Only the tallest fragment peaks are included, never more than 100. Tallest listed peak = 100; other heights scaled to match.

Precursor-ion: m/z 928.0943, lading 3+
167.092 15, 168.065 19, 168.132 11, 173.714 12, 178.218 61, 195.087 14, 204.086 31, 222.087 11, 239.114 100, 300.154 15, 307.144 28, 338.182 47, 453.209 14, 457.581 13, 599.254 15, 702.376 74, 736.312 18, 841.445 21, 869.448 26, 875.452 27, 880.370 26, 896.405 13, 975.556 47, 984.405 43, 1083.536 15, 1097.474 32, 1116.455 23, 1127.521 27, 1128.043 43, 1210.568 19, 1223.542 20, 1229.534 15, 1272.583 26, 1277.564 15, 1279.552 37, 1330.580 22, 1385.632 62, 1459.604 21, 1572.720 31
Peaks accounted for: 307.144 y2 | 599.254 y4 | 736.312 y5 | 1116.455 y8 | 1229.534 y9 | 1330.580 y10 | 1459.604 y11 | 1572.720 y12 | 1272.583 y21 2+ | 239.114 b2 | 338.182 b3 | 453.209 b4 | 984.405 b9 | 1097.474 b10 | 1210.568 b11
Match: THVDQSSDNIIIETLNHEHYEC(cam)K 0.99
Modified residues: carbamidomethylation on C22 | Molecular formula: C117H180N34O43S | Monoisotopic mass: 2781.2664 Da | Error: -1.9 ppm | Intensity explained: 41% | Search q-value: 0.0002 | Protein: Amine oxidase [flavin-containing] A (MAOA, P21397) | Taxon: Homo sapiens | Peptide ends: one end was not made by the enzyme

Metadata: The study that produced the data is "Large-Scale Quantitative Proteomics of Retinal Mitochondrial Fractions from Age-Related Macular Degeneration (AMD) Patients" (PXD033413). The sample was obtained from Homo sapiens. Sample conditions: material: retinal pigment epithelium, organelle-enriched fraction; clinical group: early AMD (Minnesota Grading System stage 2). Protein digestion was performed with trypsin. Spectrometer: Orbitrap Fusion Lumos.